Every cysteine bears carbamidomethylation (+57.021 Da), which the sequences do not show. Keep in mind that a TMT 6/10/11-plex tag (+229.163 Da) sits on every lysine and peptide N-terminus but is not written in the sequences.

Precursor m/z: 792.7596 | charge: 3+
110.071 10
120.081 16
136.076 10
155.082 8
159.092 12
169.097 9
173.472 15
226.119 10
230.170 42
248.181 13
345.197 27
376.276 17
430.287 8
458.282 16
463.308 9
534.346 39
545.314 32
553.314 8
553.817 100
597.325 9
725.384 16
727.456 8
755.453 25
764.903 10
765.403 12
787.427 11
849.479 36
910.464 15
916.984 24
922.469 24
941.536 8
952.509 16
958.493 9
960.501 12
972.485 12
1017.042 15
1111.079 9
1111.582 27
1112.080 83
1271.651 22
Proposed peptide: DLSPIWSQDTRPTN(deam)ASK at M+1
Match confidence: 0.90
Other possibilities: none found
Molecular formula: C98[13C]8H169N25[15N]2O34
Monoisotopic mass: 2374.2534 Da
Bonds covered: 10 of 16
Taxon: Chaetomium thermophilum
Order taken from the database: P4-I5, S7-D9, T10-R11, P12-N14
Fragment ions: 230.170 is whole tag; 534.346 is y(3); 545.314 is b(3); 345.197 is b(1); 755.453 is b(5); 1271.651 is b(9); 376.276 is y(1); 458.282 is b(2); 765.403 is b(11)++ iso1; 159.092 is Imm-W; 764.903 is b(11)++; 463.308 is y(2); 727.456 is a(5); 941.536 is b(6); 430.287 is a(2)

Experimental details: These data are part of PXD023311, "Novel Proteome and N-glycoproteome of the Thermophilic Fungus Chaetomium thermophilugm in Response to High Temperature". Sample origin: Thermochaetoides thermophila. Enzyme used for proteolysis: trypsin. Acquired on Q Exactive Plus with HCD.